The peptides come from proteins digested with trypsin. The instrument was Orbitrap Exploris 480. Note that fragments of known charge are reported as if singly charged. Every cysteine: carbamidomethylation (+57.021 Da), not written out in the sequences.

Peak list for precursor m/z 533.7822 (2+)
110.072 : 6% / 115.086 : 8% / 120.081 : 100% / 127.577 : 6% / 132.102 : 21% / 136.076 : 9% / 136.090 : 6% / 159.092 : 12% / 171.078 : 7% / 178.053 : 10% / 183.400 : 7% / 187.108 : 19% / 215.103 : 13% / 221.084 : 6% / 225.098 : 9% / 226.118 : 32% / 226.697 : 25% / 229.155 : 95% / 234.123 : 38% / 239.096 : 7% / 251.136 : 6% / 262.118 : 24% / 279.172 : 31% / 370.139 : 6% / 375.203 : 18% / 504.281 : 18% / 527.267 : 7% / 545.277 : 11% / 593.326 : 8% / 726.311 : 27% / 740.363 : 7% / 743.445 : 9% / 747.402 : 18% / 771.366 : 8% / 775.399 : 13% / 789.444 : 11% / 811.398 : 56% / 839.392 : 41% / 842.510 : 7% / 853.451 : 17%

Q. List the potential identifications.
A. NFLSTPQFL (very strong)

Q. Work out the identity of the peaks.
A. 120.081 immonium F | 132.102 y1 | 234.123 a2 | 262.118 b2 | 279.172 y2 | 375.203 b3 | 504.281 y4 | 545.277 b5-H2O | 771.366 b7-NH3

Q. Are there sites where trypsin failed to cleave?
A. Zero missed sites.

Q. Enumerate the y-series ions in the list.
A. y1, y2 and y4.

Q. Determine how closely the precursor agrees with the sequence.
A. We calculate m/z 533.7820, so the error is +0.3 ppm.

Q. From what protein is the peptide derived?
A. Derlin-1 (DERL1, Q9BUN8), residues 198 to 206.